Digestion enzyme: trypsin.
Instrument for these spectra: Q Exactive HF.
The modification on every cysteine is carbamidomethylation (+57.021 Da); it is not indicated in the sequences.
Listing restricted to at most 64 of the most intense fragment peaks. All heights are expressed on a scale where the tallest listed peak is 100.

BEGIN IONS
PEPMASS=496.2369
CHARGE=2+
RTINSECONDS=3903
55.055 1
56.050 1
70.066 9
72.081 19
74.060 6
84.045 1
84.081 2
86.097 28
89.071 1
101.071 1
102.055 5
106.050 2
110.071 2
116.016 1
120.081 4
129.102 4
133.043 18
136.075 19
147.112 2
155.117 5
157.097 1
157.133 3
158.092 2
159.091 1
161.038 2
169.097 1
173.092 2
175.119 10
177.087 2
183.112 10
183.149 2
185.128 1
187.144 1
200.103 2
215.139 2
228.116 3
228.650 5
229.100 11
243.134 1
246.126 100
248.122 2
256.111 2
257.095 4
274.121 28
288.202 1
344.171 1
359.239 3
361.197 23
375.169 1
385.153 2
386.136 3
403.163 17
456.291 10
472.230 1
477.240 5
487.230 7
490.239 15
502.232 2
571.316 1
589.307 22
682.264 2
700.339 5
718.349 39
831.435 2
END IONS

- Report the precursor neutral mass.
  990.459 Da, where the mass equals 2 times (m/z − 1.00728).

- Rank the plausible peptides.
  CLEVEWR (prob. 99%)

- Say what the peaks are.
  175.119 [y1]; 361.197 [y2]; 490.239 [y3]; 589.307 [y4]; 718.349 [y5]; 831.435 [y6]; 274.121 [b2]; 403.163 [b3]; 502.232 [b4]; 158.092 [y1-NH3]; 344.171 [y2-NH3]; 472.230 [y3-H2O]; 700.339 [y5-H2O]; 256.111 [b2-H2O]; 385.153 [b3-H2O]; 133.043 [a1]; 246.126 [a2]; 375.169 [a3]; 487.230 [parent-H2O 2+]; 215.139 [LE-CO internal]; 243.134 [LE internal]; 72.081 [imm. V]; 84.045 [imm. E-H2O]; 86.097 [imm. L/I]; 102.055 [imm. E]; 159.091 [imm. W]